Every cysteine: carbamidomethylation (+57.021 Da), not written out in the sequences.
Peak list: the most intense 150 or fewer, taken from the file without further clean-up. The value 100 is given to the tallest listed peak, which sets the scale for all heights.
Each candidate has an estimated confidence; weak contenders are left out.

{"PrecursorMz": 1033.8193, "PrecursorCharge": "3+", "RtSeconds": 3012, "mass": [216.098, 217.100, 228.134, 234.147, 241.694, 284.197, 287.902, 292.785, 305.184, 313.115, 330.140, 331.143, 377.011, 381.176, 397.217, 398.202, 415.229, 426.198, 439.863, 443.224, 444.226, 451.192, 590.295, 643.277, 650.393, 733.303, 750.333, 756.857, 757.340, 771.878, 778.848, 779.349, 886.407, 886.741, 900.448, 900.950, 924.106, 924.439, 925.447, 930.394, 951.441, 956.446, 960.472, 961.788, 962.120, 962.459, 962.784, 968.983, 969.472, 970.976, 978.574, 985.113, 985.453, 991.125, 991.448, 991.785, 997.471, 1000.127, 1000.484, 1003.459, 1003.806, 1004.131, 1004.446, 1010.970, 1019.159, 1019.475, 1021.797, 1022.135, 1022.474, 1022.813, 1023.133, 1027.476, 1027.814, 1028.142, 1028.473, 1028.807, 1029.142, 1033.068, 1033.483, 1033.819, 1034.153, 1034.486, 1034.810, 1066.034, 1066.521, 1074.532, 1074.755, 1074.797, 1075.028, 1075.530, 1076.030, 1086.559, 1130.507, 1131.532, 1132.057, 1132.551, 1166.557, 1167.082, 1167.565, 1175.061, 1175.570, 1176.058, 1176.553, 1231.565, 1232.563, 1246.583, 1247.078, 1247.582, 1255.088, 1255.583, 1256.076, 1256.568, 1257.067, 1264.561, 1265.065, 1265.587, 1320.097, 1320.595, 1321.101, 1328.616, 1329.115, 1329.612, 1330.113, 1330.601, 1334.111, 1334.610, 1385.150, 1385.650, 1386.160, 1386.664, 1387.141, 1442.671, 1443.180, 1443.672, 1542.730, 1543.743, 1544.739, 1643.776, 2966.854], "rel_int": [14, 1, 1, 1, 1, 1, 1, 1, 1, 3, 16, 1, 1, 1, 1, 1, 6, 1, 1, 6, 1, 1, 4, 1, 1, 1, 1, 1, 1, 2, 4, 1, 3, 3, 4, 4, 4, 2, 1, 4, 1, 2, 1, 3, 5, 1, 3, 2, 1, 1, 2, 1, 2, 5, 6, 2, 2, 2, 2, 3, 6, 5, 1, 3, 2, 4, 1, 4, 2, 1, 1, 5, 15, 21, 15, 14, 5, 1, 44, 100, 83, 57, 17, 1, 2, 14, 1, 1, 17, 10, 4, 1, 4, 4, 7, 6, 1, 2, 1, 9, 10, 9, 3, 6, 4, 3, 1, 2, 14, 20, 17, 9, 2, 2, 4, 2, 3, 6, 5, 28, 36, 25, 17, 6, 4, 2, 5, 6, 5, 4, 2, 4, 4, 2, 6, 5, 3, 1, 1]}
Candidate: TNNIFCSNPNHRTPTLTSIYCRGCSK as its M+1 isotope, probability 0.90
Theoretical neutral mass: 3097.4280 Da
Species: Homo sapiens
Order taken from the database: T1-N2, P9-N10, P14-L16, S18-I19, G23-C24, S25-K26
Fragment annotation: 234.147 y2, 451.192 y4, 930.394 y7, 1130.507 y9, 1231.565 y10, 1542.730 y13, 771.878 y13++, 1643.776 y14, 900.448 y15++, 968.983 y16++, 1074.532 y18++, 1131.532 y19++, 1175.061 y20++, 1255.088 y21++, 1328.616 y22++, 1385.150 y23++, 961.788 y24+++, 216.098 b2, 330.140 b3, 443.224 b4, 590.295 b5, 750.333 b6, 778.848 b13++, 1166.557 b20++, 1246.583 b21++, 960.472 y16-NH3++, 1320.097 y22-NH3++, 313.115 b3-NH3, 426.198 b4-NH3, 733.303 b6-NH3, 1019.475 b18-H2O++, 415.229 a4, 1027.476 p-H2O+++, 1027.814 p-NH3+++, 1033.483 p+++, 228.134 NI internal, 217.100 b2 13C, 331.143 b3 13C, 444.226 b4 13C, 779.349 b13++ 13C, 900.950 y15++ 13C, 962.120 y24+++ 13C, 962.459 y24+++ 13C2, 1028.142 p-NH3+++ 13C, 1028.473 p-NH3+++ 13C2, 1028.807 p-NH3+++ 13C3, 1033.819 p+++ 13C, 1034.153 p+++ 13C2, 1034.486 p+++ 13C3, 1075.028 y18++ 13C, 1075.530 y18++ 13C2, 1076.030 y18++ 13C3, 1175.570 y20++ 13C, 1232.563 y10 13C, 1247.078 b21++ 13C, 1247.582 b21++ 13C2, 1255.583 y21++ 13C, 1256.076 y21++ 13C2, 1256.568 y21++ 13C3, 1320.595 y22-NH3++ 13C, 1321.101 y22-NH3++ 13C2, 1329.115 y22++ 13C, 1329.612 y22++ 13C2, 1330.113 y22++ 13C3, 1385.650 y23++ 13C, 1386.160 y23++ 13C2, 1386.664 y23++ 13C3, 1543.743 y13 13C, 1544.739 y13 13C2

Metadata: Sample organism: Homo sapiens. Sample details: strain: U2OS; treatment: hydroxyurea; time: 2 h; extract: His10-SUMO-2 conjugate purification (denaturing). Proteolytic enzyme: trypsin. Fragmentation = HCD.